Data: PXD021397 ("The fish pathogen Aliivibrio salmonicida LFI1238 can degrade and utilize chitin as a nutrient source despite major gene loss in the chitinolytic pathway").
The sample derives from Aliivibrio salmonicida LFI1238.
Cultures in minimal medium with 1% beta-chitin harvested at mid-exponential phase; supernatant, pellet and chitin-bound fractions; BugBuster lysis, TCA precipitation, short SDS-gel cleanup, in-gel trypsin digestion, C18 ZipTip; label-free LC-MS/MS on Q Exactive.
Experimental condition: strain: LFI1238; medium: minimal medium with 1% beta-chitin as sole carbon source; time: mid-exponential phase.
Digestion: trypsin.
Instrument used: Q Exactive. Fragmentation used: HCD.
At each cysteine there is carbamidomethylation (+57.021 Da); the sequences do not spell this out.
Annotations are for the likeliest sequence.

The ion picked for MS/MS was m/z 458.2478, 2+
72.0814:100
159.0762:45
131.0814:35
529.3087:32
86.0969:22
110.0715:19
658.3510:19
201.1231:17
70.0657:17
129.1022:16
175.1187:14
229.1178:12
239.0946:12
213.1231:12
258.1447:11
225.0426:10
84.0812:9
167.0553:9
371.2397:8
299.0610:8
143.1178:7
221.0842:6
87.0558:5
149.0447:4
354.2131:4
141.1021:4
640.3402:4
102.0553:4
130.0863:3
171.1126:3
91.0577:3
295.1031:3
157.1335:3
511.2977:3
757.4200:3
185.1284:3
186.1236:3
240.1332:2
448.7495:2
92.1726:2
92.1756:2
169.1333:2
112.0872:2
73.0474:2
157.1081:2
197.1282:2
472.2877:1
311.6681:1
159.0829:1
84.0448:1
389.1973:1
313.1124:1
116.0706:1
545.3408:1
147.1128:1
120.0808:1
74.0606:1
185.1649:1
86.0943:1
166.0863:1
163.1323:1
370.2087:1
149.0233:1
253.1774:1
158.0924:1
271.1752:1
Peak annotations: 175.12 = y(1) | 371.24 = y(3) | 472.29 = y(4) | 529.31 = y(5) | 658.35 = y(6) | 757.42 = y(7) | 159.08 = b(2) | 258.14 = b(3) | 157.11 = y(1)-H2O | 158.09 = y(1)-NH3 | 354.21 = y(3)-NH3 | 511.30 = y(5)-H2O | 640.34 = y(6)-H2O | 370.21 = y(7)-H2O++ | 240.13 = b(3)-H2O | 131.08 = a(2) | 143.12 = internal AV-CO | 169.13 = internal PV-CO | 171.11 = internal AV | 197.13 = internal PV | 201.12 = internal VE-CO | 229.12 = internal VE | 70.07 = Imm-P | 72.08 = Imm-V | 74.06 = Imm-T | 84.04 = Imm-E-H2O | 102.06 = Imm-E | 112.09 = Imm-R-NH3
Assignment: SAVEGTPVR, probability 99%
Chemical formula: C38H66N12O14
Calculated mass: 914.4821 Da
Bond coverage: 6 of 8
Protein match: inorganic diphosphatase (ppaC, B6ES08)